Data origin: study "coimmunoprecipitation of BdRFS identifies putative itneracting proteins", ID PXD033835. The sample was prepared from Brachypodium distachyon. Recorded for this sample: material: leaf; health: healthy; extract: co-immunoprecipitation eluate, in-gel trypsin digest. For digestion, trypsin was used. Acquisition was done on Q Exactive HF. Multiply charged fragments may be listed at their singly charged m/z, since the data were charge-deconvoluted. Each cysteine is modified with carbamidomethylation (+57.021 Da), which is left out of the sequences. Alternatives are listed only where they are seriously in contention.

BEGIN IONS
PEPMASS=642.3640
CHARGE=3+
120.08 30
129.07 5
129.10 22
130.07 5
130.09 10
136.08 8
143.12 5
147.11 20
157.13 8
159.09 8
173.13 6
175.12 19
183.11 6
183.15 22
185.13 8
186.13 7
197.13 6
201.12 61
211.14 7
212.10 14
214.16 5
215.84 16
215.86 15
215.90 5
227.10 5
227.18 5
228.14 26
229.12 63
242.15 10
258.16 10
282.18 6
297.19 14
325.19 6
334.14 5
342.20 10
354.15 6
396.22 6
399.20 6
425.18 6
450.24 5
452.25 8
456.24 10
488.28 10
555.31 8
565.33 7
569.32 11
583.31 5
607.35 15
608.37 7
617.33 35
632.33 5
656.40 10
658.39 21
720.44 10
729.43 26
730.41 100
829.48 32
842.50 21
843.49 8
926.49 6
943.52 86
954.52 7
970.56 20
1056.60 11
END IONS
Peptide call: GGPIAFADLIQIAAQQALK [confident]
Formula: C88H145N23O25; Share of listed intensity explained: 22%; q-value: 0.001; Protein match: Thylakoid lumenal 29 kDa protein, chloroplastic (LOC100831503, I1J1F2); Protein positions: 191-209; Protein's organism: Brachypodium distachyon; Measured neutral mass: 1924.070 Da; Order not shown by the fragments: G1-P3, F6-A7, D8-I10, A14-L18
Peak annotations:
* 120.08 = F immonium
* 129.10 = y1-H2O
* 130.09 = y1-NH3
* 147.11 = y1
* 212.10 = b3
* 297.19 = a4
* 325.19 = b4
* 396.22 = b5
* 656.40 = y12²⁺
* 658.39 = y6
* 729.43 = y7
* 842.50 = y8
* 970.56 = y9